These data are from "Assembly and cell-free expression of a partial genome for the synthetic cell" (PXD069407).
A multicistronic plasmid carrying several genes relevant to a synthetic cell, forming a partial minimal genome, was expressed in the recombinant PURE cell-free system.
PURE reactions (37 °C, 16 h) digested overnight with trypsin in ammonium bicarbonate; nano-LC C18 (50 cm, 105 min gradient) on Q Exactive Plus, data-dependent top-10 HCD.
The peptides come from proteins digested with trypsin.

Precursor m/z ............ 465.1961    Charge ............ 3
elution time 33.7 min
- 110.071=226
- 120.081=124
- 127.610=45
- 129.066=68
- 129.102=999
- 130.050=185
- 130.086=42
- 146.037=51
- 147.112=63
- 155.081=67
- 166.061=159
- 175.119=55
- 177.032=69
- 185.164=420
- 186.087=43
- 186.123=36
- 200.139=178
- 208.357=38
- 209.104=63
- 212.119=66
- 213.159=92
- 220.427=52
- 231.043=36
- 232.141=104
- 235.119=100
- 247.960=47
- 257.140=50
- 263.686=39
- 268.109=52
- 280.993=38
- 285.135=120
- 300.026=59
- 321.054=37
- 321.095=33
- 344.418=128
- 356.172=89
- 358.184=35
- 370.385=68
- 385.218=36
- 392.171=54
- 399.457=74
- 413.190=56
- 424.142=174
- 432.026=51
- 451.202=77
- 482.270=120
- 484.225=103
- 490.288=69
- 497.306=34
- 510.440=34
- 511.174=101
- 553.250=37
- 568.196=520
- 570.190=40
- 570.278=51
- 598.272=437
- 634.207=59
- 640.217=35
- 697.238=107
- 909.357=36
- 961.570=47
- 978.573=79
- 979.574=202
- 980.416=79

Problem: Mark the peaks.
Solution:
* 598.272 = b(6)
* 110.071 = imm(H)
* 120.081 = imm(F)
* 285.135 = b(2)
* 697.238 = y(4)
* 232.141 = y(2)
* 484.225 = b(5)
* 356.172 = b(3)
* 413.190 = b(4)
* 175.119 = y(1)
* 570.278 = a(6)
* 257.140 = a(2)
* 640.217 = y(3)

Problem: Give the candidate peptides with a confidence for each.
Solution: FHAGANVGC[Glutathione]GR
Estimated probability: 0.90

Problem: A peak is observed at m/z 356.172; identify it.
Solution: The signal at m/z 356.172 is annotated b(3): the first 3 residues (FHA), charge 1+.

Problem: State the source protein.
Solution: Large ribosomal subunit protein bL27 (rpmA, P0A7M0, Escherichia coli), residues 45 to 55.

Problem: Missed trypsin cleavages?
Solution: Count: 0.

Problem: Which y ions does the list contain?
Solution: y1, y2, y3 and y4.